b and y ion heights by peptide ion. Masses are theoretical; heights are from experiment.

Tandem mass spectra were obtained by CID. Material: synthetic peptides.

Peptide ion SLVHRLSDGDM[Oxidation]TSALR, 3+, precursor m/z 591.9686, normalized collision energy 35
- 175.119 (2%) y1
- 180.124 (1%) y3++
- 201.123 (14%) b2
- 219.129 (1%) b4++
- 274.164 (2%) y5++
- 288.203 (4%) y2
- 297.180 (9%) b5++
- 300.192 (5%) b3
- 347.681 (4%) y6++
- 359.240 (6%) y3
- 397.238 (18%) b7++
- 405.195 (5%) y7++
- 437.251 (7%) b4
- 446.272 (14%) y4
- 454.751 (51%) b8++
- 483.262 (6%) b9++
- 491.219 (9%) y9++
- 534.735 (16%) y10++
- 540.775 (26%) b10++
- 547.320 (23%) y5
- 591.277 (1%) y11++
- 614.293 (11%) b11++
- 664.817 (3%) b12++
- 669.328 (26%) y12++
- 694.355 (20%) y6
- 706.436 (22%) b6
- 708.333 (12%) b13++
- 737.857 (100%) y13++
- 743.851 (6%) b14++
- 787.391 (76%) y14++
- 793.468 (7%) b7
- 800.393 (7%) b15++
- 809.382 (4%) y7
- 843.933 (1%) y15++
- 866.404 (35%) y8
- 908.495 (3%) b8
- 965.516 (4%) b9
- 981.431 (8%) y9
- 1068.463 (3%) y10
- 1080.543 (2%) b10
- 1181.547 (1%) y11

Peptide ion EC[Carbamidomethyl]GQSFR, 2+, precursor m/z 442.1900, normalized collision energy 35
- 175.119 (29%) y1
- 269.143 (3%) y4++
- 290.081 (6%) b2
- 297.653 (4%) y5++
- 322.187 (31%) y2
- 347.102 (9%) b3
- 377.669 (7%) y6++
- 409.219 (100%) y3
- 475.161 (4%) b4
- 537.278 (20%) y4
- 562.193 (9%) b5
- 594.299 (23%) y5
- 709.261 (14%) b6
- 754.330 (9%) y6

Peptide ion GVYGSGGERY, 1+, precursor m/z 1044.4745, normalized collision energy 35
- 320.160 (2%) b3
- 338.182 (26%) y2
- 377.182 (2%) b4
- 464.214 (3%) b5
- 467.225 (3%) y3
- 521.235 (2%) b6
- 524.246 (4%) y4
- 578.257 (1%) b7
- 581.268 (11%) y5
- 668.300 (9%) y6
- 707.299 (10%) b8
- 725.321 (14%) y7
- 863.401 (100%) b9
- 888.385 (12%) y8
- 987.453 (3%) y9

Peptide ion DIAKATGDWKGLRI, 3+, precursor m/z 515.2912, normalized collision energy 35
- 201.147 (10%) y3++
- 229.118 (3%) b2
- 250.147 (1%) b5++
- 288.203 (1%) y2
- 293.705 (2%) y5++
- 300.155 (2%) b3
- 329.182 (1%) b7++
- 386.695 (100%) b8++
- 386.745 (100%) y6++
- 401.287 (2%) y3
- 428.250 (1%) b4
- 444.259 (1%) y7++
- 458.309 (42%) y4
- 479.735 (2%) b9++
- 499.287 (2%) b5
- 523.293 (2%) y9++
- 543.783 (1%) b10++
- 558.812 (12%) y10++
- 572.293 (1%) b11++
- 586.404 (7%) y5
- 600.335 (2%) b6
- 622.859 (14%) y11++
- 628.835 (1%) b12++
- 657.357 (2%) b7
- 658.378 (40%) y12++
- 706.886 (1%) b13++
- 714.920 (1%) y13++
- 772.384 (39%) b8
- 772.483 (39%) y6
- 887.510 (1%) y7
- 944.531 (1%) y8
- 958.463 (3%) b9
- 1045.579 (1%) y9
- 1086.558 (1%) b10
- 1116.616 (1%) y10

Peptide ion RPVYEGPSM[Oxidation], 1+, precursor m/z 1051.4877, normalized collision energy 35
- 350.138 (1%) y3
- 353.230 (1%) b3
- 407.159 (2%) y4
- 516.293 (5%) b4
- 536.202 (1%) y5
- 645.336 (100%) b5
- 699.265 (1%) y6
- 702.357 (3%) b6
- 798.334 (6%) y7
- 799.410 (1%) b7
- 886.442 (13%) b8
- 895.387 (5%) y8